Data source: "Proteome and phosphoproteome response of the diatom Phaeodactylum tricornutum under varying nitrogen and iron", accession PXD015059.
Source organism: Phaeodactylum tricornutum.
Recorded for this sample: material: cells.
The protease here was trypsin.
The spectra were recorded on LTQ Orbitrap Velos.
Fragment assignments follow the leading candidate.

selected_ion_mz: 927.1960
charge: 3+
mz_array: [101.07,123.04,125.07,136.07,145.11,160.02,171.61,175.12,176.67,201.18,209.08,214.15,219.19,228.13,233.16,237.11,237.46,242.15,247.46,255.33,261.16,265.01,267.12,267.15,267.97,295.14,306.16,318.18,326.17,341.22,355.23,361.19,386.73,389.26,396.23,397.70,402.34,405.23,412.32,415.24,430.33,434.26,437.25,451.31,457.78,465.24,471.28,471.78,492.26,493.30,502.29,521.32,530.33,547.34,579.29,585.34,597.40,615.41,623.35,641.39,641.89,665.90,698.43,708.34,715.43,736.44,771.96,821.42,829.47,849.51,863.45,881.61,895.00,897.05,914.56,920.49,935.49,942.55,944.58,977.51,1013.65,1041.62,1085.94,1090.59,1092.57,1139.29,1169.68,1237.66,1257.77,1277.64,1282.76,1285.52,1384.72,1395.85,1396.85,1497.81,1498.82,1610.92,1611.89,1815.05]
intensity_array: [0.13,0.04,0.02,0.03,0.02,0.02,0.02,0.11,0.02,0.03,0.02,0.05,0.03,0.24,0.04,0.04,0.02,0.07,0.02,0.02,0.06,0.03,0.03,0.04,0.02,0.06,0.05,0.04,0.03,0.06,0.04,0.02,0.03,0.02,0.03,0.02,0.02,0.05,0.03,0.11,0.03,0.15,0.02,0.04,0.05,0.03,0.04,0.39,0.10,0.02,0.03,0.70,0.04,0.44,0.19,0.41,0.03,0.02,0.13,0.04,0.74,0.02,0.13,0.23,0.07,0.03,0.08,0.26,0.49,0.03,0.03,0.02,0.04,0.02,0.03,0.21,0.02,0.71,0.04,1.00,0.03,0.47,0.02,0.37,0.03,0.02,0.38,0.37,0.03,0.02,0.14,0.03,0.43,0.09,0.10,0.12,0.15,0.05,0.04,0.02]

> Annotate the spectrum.
m/z 101.07: imm. Q
m/z 175.12: y1
m/z 214.15: internal QL-CO
m/z 228.13: internal VQ
m/z 233.16: internal LF-CO
m/z 242.15: internal QL
m/z 261.16: internal LF
m/z 267.15: internal FF-CO
m/z 295.14: internal FF
m/z 306.16: y2
m/z 318.18: internal FIG
m/z 341.22: internal LVQ
m/z 355.23: internal QLL
m/z 405.23: y3
m/z 434.26: b1
m/z 492.26: y4
m/z 521.32: internal LLFF
m/z 547.34: b2
m/z 579.29: y5
m/z 708.34: y6
m/z 715.43: b4
m/z 821.42: y7
m/z 829.47: b6
m/z 914.56: a7
m/z 920.49: y8
m/z 942.55: b7
m/z 977.51: y9
m/z 1041.62: b8
m/z 1090.59: y10
m/z 1169.68: b9
m/z 1237.66: y11
m/z 1282.76: b10
m/z 1384.72: y12
m/z 1395.85: b11
m/z 1396.85: b11 M+1
m/z 1497.81: y13
m/z 1498.82: y13 M+1

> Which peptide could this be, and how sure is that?
(itraq8)-EIPAGGLVQLLFFIGVLESSVMR [0.99]